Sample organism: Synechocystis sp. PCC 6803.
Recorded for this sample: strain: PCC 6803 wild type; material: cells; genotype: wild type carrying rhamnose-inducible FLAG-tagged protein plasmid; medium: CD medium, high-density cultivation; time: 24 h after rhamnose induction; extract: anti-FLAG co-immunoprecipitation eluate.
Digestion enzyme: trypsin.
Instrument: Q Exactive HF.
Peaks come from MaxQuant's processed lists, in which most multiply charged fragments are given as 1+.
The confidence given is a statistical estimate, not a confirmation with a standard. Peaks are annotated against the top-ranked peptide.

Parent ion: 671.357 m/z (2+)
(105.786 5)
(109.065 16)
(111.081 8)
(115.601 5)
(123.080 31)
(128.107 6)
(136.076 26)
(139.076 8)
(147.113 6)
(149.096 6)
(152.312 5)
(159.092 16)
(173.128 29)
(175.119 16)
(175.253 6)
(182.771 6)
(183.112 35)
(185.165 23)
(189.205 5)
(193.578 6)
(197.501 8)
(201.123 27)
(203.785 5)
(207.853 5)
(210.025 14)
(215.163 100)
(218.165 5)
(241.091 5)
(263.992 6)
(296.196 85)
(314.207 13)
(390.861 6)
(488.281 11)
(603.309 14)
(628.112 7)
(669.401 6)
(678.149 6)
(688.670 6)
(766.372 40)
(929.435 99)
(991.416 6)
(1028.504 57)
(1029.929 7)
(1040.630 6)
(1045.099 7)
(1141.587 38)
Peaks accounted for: y1 175.119 | y4 488.281 | y5 603.309 | y6 766.372 | y7 929.435 | y8 1028.504 | y9 1141.587 | b2 201.123 | b3 314.207 | b2-H2O 183.112 | b3-H2O 296.196 | a2 173.128 | Y immonium 136.076
Leading candidate: VTLVYYDLAER
Estimated probability: 0.99
Elemental formula: C62H96N14O19
Explained intensity: 57%
Bond coverage: 7 of 10
Protein match: Carboxysome shell protein CcmK3 (ccmK3, P73406)
Protein positions: 29-39
Protein's organism: Synechocystis sp.
Precursor neutral mass: 1340.699 Da